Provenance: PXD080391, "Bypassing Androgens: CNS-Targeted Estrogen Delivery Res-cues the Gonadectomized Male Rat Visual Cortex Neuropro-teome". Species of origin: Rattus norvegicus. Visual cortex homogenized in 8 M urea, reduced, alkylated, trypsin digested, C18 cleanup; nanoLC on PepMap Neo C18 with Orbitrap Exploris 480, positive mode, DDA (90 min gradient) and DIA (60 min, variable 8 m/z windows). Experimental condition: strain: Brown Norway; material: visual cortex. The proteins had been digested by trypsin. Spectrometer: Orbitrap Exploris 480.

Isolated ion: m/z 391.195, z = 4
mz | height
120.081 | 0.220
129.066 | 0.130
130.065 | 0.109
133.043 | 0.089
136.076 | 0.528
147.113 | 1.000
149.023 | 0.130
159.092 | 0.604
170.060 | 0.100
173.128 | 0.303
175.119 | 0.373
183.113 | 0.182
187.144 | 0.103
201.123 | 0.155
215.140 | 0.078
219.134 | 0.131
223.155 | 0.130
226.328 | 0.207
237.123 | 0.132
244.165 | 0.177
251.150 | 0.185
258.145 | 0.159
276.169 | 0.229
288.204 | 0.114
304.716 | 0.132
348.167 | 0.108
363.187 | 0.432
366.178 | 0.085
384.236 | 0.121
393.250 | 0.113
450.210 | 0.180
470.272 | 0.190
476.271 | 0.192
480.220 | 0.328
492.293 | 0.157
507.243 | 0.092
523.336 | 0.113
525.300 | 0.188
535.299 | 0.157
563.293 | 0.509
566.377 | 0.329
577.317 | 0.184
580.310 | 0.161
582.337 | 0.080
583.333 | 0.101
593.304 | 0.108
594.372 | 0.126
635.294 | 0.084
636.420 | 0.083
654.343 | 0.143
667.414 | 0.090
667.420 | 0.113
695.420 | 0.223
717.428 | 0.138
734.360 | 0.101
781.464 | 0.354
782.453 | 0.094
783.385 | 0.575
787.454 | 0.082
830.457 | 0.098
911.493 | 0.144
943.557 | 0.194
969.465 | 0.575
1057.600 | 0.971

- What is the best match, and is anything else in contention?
  HLDNLWEEHRGR, confident, 99%

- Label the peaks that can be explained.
  - y1, 175.119
- y4, 525.300
- y5, 654.343
- y6, 783.385
- y7, 969.465
- b2, 251.150
- b3, 366.178
- b4, 480.220
- b5, 593.304
- b3-H2O, 348.167
- a2, 223.155
- imm(W), 159.092
Likely interfering peptide: LNRPLTLSEK (3+, m/z 390.90): y1 147.113, y3 363.187, b3 384.236, y4 476.271, y5 577.317, b5 594.372, b6 695.420, y7 787.454, y8 943.557, y9 1057.600